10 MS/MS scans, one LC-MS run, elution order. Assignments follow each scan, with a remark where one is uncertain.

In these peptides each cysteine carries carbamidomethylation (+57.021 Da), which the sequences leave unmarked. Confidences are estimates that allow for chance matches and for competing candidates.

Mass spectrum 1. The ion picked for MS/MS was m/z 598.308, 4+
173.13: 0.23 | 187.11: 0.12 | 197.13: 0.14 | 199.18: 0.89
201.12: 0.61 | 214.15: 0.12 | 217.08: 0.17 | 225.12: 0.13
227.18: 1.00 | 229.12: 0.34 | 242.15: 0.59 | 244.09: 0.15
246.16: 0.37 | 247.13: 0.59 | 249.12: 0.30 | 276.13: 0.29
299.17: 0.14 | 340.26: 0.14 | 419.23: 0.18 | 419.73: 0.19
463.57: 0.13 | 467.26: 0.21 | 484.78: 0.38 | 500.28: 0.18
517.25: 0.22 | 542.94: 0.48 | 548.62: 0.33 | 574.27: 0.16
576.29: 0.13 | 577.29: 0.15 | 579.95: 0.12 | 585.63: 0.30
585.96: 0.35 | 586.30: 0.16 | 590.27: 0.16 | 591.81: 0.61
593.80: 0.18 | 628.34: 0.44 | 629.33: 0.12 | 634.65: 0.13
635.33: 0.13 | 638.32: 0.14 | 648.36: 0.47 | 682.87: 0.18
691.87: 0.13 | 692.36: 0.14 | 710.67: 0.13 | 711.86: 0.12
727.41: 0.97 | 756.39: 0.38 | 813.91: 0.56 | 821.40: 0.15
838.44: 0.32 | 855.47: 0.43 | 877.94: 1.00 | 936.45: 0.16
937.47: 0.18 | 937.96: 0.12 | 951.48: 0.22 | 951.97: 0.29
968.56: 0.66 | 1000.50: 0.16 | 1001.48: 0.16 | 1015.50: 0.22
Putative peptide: RRPSKPETTEISEDQFQIDI with an M+1 precursor (good)
Formula: C102H165N29O37
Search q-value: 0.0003
Identified fragments: 877.94 is b15²⁺, 591.81 is b10²⁺, 247.13 is y2, 813.91 is b14²⁺, 542.94 is b14³⁺, 648.36 is b11²⁺, 756.39 is b13²⁺, 585.96 is b15³⁺+i, 229.12 is y2-H2O, 585.63 is b15³⁺, 1015.50 is b17²⁺, 951.48 is b16²⁺, 593.80 is p-NH3⁴⁺, 682.87 is b12-H2O²⁺, 634.65 is b16³⁺, 691.87 is b12²⁺, 937.96 is y16-H2O²⁺

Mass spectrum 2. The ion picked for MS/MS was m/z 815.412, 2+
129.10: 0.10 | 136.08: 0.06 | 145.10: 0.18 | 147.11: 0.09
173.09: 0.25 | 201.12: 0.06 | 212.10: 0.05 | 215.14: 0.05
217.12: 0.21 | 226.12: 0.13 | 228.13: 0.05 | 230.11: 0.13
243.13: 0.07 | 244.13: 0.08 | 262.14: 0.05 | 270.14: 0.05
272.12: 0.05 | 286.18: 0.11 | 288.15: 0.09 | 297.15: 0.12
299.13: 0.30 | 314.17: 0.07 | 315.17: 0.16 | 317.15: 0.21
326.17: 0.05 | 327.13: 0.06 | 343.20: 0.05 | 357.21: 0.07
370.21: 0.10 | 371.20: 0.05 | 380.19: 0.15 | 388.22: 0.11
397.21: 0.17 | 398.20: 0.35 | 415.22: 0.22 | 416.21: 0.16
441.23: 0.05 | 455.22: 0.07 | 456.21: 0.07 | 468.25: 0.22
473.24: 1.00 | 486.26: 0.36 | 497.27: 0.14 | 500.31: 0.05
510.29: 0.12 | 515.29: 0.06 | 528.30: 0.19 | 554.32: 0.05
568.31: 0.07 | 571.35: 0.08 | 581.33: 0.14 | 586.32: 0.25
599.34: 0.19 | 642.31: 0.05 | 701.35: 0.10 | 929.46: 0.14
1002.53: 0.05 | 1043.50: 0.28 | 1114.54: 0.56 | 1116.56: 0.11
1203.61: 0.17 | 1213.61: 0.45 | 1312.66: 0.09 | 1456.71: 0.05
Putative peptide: TAGSVVANLDDLPNDK with an M+1 precursor (firm)
Formula: C68H113N19O27
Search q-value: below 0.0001
Identified fragments: 473.24 is y4, 1114.54 is y10, 1213.61 is y11, 398.20 is b5-H2O, 299.13 is b4-H2O, 1043.50 is b11, 586.32 is b7, 173.09 is b2, 317.15 is b4, 145.10 is a2, 315.17 is internal AGSV, 416.21 is b5, 497.27 is b6-H2O, 929.46 is y8, 230.11 is b3, 286.18 is internal SVV, 388.22 is a5, 701.35 is y6, 129.10 is y1-H2O, 1312.66 is y12, 147.11 is y1, 244.13 is y2-H2O, 456.21 is y4-NH3, 455.22 is y4-H2O, 357.21 is internal SVVA, 568.31 is b7-H2O, 327.13 is internal PND, 515.29 is b6, 228.13 is internal NL, 212.10 is b3-H2O, 262.14 is y2, 1456.71 is y14, 326.17 is internal DLP, 343.20 is internal GSVV

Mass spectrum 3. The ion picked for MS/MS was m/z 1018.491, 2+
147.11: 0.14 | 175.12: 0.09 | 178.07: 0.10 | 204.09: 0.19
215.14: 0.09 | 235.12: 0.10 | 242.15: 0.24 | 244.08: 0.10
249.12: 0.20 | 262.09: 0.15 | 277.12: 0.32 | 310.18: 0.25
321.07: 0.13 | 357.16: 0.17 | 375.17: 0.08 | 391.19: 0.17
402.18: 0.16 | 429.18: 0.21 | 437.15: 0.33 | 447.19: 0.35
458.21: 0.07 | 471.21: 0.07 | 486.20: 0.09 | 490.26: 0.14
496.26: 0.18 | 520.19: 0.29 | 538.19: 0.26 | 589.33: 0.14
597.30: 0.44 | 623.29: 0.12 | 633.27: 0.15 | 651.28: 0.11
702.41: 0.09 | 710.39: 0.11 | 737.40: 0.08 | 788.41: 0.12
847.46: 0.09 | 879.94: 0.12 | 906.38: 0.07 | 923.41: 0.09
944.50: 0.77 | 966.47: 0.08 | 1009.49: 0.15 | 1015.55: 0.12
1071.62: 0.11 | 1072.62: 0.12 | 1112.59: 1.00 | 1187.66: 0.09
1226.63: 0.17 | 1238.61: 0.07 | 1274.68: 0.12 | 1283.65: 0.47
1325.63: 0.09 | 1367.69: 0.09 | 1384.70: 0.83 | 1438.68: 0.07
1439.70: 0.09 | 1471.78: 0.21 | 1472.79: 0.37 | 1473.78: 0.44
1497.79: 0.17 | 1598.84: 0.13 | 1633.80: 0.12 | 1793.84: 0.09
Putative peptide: FECTITGNPAPHITWYK with an M+1 precursor (firm)
Formula: C94H135N23O26S
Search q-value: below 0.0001
Identified fragments: 1112.59 is y9, 1384.70 is y12, 944.50 is y7, 1283.65 is y11, 597.30 is y4, 437.15 is b3, 277.12 is b2, 520.19 is b4-H2O, 538.19 is b4, 310.18 is y2, 249.12 is a2, 496.26 is y3, 1497.79 is y13, 357.16 is internal CTI-H2O, 1226.63 is y10, 262.09 is internal CT, 633.27 is b5-H2O, 147.11 is y1, 1598.84 is y14, 879.94 is y15²⁺, 623.29 is a5, 710.39 is y5, 651.28 is b5, 235.12 is internal PH, 244.08 is internal CT-H2O, 215.14 is internal TI, 375.17 is internal CTI, 1438.68 is b13

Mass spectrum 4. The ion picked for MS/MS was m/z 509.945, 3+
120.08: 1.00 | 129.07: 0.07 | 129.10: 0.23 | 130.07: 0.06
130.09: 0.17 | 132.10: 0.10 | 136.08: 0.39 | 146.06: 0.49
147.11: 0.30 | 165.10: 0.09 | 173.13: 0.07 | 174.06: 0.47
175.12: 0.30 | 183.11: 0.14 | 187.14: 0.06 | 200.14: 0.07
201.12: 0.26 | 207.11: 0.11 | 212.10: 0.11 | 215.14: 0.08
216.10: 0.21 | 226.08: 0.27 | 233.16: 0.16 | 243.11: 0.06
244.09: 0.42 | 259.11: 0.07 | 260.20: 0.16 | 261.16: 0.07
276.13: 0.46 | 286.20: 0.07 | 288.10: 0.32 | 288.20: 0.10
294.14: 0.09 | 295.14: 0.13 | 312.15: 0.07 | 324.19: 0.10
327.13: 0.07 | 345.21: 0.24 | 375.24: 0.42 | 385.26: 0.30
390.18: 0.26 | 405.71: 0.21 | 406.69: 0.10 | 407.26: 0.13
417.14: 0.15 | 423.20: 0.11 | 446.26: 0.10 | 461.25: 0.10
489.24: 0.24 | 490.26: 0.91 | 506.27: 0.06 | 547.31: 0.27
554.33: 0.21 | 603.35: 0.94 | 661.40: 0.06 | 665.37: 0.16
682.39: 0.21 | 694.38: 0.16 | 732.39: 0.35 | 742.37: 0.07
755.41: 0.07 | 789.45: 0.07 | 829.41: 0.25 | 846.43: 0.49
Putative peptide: FQNVQNIQFFIK with an M+2 precursor (firm)
Formula: C73H108N18O18
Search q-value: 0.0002
Identified fragments: 120.08 is F immonium, 276.13 is b2, 147.11 is y1, 390.18 is b3, 489.24 is b4, 129.10 is y1-H2O, 554.33 is y4, 682.39 is y5, 130.09 is y1-NH3, 665.37 is y5-NH3, 260.20 is y2, 407.26 is y3, 423.20 is internal QFF, 461.25 is a4, 259.11 is b2-NH3

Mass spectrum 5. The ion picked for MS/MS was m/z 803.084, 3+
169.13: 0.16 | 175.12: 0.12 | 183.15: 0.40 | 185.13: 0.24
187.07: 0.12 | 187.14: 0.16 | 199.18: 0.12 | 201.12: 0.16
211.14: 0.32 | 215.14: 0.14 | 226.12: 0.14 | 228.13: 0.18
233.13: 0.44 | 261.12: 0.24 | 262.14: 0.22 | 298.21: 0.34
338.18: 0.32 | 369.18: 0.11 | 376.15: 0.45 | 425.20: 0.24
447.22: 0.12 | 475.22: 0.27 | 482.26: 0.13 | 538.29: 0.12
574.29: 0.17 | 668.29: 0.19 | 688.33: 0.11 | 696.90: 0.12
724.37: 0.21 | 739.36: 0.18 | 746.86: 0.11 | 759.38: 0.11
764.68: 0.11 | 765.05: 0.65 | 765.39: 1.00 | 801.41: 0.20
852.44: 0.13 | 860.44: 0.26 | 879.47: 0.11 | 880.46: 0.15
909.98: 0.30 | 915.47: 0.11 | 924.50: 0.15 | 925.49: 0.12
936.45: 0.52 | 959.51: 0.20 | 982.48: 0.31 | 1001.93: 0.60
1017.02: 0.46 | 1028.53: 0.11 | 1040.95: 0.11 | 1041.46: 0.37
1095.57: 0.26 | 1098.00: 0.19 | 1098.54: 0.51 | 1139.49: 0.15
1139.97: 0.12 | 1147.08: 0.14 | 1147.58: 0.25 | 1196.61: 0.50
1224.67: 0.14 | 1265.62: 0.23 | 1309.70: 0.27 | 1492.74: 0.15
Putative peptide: IPYDVVNINLSNKPDWLYDK with an M+1 precursor (firm)
Formula: C112H168N26O33
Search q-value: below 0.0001
Identified fragments: 765.39 is y19³⁺+i, 765.05 is y19³⁺, 936.45 is y7, 1017.02 is y17²⁺, 376.15 is internal PYD, 183.15 is a2, 211.14 is b2, 909.98 is y15²⁺, 475.22 is internal PYDV, 860.44 is y14²⁺, 1147.58 is y19²⁺+i, 425.20 is y3, 1265.62 is y10, 262.14 is y2, 724.37 is y5, 801.41 is b7, 959.51 is y16²⁺, 574.29 is internal PYDVV, 1492.74 is y12, 1147.08 is y19²⁺, 538.29 is y4, 688.33 is internal PYDVVN, 1028.53 is b9

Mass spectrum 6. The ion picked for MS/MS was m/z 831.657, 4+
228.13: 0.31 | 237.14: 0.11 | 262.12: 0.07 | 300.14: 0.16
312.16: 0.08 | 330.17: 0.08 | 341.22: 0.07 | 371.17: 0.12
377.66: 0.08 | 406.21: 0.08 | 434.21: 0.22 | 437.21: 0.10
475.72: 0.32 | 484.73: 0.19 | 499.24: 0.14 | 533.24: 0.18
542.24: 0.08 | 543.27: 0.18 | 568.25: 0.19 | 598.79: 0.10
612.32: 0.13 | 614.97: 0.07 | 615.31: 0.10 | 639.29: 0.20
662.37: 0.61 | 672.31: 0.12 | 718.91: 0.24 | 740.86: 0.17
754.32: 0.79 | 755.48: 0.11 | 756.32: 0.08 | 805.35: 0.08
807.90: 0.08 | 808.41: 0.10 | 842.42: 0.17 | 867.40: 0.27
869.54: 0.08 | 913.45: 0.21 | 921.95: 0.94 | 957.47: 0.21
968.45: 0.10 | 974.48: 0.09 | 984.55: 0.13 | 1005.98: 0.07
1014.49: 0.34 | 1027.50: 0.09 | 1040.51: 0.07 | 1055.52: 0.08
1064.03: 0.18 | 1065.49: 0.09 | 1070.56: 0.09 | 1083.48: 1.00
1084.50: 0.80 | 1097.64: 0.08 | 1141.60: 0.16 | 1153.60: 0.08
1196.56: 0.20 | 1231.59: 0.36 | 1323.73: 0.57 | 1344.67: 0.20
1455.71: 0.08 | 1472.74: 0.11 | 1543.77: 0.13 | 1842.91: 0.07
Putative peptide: HVEAMADLTDIVNAPMAAQLFGNAGIEHMQK with an M+1 precursor (firm)
Formula: C143H228N40O45S3
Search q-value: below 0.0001
Identified fragments: 1083.48 is b10, 921.95 is y17²⁺, 754.32 is b7, 1231.59 is y11, 1014.49 is y19²⁺, 475.72 is b9-H2O²⁺, 867.40 is b8, 434.21 is b8²⁺, 957.47 is y18²⁺, 913.45 is y8, 1196.56 is b11, 1344.67 is y12, 639.29 is b6, 484.73 is b9²⁺, 568.25 is b5, 1064.03 is y20²⁺, 533.24 is b10-H2O²⁺, 543.27 is y4, 842.42 is y7, 740.86 is b14²⁺, 300.14 is internal APM, 1543.77 is y14, 612.32 is internal PMAAQL, 371.17 is internal APMA, 672.31 is y5, 237.14 is b2, 1472.74 is y13, 968.45 is b9, 808.41 is y15²⁺+i, 615.31 is y17³⁺+i, 598.79 is b11²⁺, 437.21 is b4, 1027.50 is y9, 377.66 is b7²⁺, 807.90 is y15²⁺, 406.21 is y3, 312.16 is internal DLT-H2O, 542.24 is b10²⁺, 1055.52 is y20-NH3²⁺, 330.17 is internal DLT, 1455.71 is y13-NH3, 614.97 is y17³⁺, 1005.98 is y19-NH3²⁺, 1842.91 is y17

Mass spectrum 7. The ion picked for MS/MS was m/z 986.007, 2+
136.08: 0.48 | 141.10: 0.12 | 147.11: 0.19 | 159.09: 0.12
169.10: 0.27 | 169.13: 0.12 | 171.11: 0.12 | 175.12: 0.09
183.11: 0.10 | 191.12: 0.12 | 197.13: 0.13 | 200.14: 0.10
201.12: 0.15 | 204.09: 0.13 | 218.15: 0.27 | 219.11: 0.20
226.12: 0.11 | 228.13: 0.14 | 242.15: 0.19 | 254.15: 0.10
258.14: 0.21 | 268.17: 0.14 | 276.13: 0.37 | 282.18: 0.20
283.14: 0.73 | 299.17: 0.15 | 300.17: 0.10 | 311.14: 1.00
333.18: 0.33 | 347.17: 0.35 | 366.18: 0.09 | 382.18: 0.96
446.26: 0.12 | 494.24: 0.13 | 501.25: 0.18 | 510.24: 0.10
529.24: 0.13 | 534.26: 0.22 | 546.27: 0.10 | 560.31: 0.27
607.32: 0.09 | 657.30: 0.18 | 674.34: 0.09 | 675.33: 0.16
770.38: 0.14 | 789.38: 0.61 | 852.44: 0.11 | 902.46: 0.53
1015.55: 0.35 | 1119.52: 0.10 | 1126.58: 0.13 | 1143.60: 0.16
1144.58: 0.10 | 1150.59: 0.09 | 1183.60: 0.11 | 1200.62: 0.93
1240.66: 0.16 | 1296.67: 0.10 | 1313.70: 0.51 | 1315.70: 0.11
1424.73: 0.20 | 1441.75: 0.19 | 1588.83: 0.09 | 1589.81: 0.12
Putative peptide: YFAFQLGQLINN[Deamidated]NIDAK with an M+1 precursor (fair) / YFAFQLGQLIN[Deamidated]NNIDAK with an M+1 precursor (speculative) / YFAFQLGQLINNN[Deamidated]IDAK with an M+1 precursor (speculative)
Identified fragments for the first candidate: 311.14 is b2, 382.18 is b3, 1200.62 is y11, 283.14 is a2, 789.38 is y7, 902.46 is y8, 1313.70 is y12, 136.08 is Y immonium, 276.13 is internal FQ, 1015.55 is y9, 347.17 is internal AFQ, 333.18 is y3, 560.31 is y5, 218.15 is y2, 1424.73 is y13-NH3, 219.11 is internal FA, 1441.75 is y13, 147.11 is y1, 242.15 is internal QL, 501.25 is a4, 657.30 is b5, 675.33 is y6, 1143.60 is y10, 201.12 is y2-NH3, 299.17 is internal QLG, 228.13 is internal IN, 770.38 is b6, 1126.58 is y10-NH3, 494.24 is internal FAFQ, 529.24 is b4, 191.12 is internal FA-CO, 446.26 is y4, 171.11 is internal LG, 1183.60 is y11-NH3, 1296.67 is y12-NH3, 200.14 is y2-H2O, 1588.83 is y14, 366.18 is internal FAF

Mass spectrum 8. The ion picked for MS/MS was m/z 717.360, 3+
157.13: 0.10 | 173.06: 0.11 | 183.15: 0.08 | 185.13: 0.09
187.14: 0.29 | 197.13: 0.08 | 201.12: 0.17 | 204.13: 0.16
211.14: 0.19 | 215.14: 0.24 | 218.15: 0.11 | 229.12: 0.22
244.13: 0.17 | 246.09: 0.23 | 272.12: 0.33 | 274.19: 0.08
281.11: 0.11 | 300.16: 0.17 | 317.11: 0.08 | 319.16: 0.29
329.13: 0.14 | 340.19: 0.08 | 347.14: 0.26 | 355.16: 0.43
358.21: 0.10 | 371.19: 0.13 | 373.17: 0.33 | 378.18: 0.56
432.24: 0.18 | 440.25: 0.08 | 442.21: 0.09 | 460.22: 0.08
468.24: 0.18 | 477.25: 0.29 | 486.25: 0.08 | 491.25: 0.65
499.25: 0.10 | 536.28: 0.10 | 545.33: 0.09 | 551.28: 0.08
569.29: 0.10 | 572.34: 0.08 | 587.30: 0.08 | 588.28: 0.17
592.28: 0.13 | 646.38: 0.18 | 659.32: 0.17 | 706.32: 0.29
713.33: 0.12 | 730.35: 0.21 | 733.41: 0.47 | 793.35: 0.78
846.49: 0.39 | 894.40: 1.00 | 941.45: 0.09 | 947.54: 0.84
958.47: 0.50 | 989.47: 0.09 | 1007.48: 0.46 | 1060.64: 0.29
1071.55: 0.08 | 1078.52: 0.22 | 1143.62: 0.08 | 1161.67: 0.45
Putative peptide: MNTLQAALDLALTSNDVCAK with an M+1 precursor (firm)
Formula: C89H153N25O32S2
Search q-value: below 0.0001
Identified fragments: 894.40 is y8, 793.35 is y7, 378.18 is y3, 958.47 is b9, 1007.48 is y9, 706.32 is y6, 187.14 is internal TL-CO, 477.25 is y4, 347.14 is b3, 215.14 is internal TL, 246.09 is b2, 229.12 is internal LD, 1078.52 is y10, 730.35 is b7, 659.32 is b6, 201.12 is y2-NH3, 300.16 is internal ALD, 588.28 is b5, 329.13 is b3-H2O, 592.28 is y5, 371.19 is internal AALD, 713.33 is b7-NH3, 218.15 is y2, 157.13 is internal AL-CO, 941.45 is b9-NH3, 185.13 is internal AL, 442.21 is b4-H2O, 989.47 is y9-H2O, 197.13 is internal TL-H2O, 587.30 is y11-H2O²⁺, 1071.55 is b10, 460.22 is b4, 317.11 is internal SND

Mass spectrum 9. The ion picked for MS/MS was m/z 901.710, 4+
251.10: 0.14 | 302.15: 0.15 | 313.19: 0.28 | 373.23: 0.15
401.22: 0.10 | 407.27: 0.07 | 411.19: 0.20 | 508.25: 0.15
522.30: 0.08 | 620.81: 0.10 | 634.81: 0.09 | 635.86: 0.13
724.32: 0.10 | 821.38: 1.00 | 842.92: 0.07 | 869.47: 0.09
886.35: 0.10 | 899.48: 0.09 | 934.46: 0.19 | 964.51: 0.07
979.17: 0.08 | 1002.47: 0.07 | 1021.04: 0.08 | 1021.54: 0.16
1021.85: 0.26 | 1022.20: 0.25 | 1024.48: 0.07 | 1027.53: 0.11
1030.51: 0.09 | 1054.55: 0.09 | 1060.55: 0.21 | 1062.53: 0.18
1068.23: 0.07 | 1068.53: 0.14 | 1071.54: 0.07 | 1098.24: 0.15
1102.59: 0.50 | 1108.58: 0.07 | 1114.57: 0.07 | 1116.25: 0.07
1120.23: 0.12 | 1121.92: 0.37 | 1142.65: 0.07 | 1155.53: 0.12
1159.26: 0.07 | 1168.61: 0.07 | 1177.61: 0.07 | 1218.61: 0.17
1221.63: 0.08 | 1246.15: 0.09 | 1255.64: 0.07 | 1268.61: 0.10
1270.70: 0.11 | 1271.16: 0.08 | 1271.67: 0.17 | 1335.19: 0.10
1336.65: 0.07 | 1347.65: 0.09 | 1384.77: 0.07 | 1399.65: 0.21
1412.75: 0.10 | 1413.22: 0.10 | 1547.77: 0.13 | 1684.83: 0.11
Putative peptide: LMGVLPDHQNYMPPVLIHSLEGVQLPTDFDAR with an M+1 precursor (firm)
Formula: C162H252N42O47S2
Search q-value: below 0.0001
Identified fragments: 821.38 is y7, 1102.59 is y20²⁺, 1399.65 is b12, 411.19 is y7²⁺, 934.46 is y8, 1062.53 is y9, 1218.61 is y11, 1271.67 is b23²⁺+i, 508.25 is y4, 302.15 is b3, 373.23 is a4, 1547.77 is y14, 1120.23 is y30³⁺, 1684.83 is y15, 401.22 is b4, 1268.61 is b11, 1335.19 is b24²⁺, 724.32 is y6, 1030.51 is y27³⁺, 1347.65 is y12, 634.81 is b11²⁺, 1221.63 is b22²⁺, 1271.16 is b23²⁺, 842.92 is y15²⁺, 407.27 is internal PPVL

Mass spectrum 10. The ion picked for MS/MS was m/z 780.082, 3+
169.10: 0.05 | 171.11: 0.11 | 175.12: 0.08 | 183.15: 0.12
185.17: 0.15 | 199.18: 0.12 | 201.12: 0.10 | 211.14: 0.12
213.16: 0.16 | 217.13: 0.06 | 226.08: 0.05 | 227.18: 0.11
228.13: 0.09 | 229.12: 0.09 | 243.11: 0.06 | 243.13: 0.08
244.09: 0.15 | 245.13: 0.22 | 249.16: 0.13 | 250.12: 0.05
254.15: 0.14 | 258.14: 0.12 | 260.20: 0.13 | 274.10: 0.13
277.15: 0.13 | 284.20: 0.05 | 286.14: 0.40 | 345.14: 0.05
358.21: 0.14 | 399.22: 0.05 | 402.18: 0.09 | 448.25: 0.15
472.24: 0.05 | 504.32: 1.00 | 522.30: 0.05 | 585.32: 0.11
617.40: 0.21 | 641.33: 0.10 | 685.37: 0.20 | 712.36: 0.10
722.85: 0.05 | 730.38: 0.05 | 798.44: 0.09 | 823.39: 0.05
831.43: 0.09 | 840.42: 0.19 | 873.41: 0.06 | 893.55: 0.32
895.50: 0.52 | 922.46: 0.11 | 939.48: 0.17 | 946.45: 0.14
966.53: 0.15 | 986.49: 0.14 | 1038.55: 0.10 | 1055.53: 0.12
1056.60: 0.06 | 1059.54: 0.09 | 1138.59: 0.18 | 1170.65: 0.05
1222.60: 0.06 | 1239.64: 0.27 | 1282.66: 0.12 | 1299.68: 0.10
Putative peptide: VADISMGLLTIYLDTAQDLQR with an M+2 precursor (good)
Formula: C102H170N26O34S
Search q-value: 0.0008
Identified fragments: 286.14 is b3, 946.45 is y8, 258.14 is a3, 171.11 is b2, 712.36 is y6-H2O, 641.33 is y5-H2O, 831.43 is y7, 1059.54 is y9, 175.12 is y1, 1222.60 is y10, 399.22 is b4, 730.38 is y6
Probably mixed in: ASLAEICQLITGDAPLYSLFR, charge 3, m/z 780.08; its peaks: 472.24 is b5, 585.32 is b6, 798.44 is y6, 873.41 is b8, 895.50 is y7, 966.53 is y8, 986.49 is b9, 1138.59 is y10, 1239.64 is y11

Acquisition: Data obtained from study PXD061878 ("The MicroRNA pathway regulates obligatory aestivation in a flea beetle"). The sample was taken from Psylliodes chrysocephalus. The study asks whether the microRNA pathway regulates obligatory summer dormancy (aestivation) in the cabbage stem flea beetle. Female adults fed dsRNA against Dicer-1 and Drosha, or control dsRNA against GFP, were sampled before aestivation (5 days) and during aestivation (15 days), with controls also at 30 days. Whole-body proteomes were compared by label-free quantification. The protein sample was treated with trypsin for digestion. These are HCD spectra acquired on Q Exactive.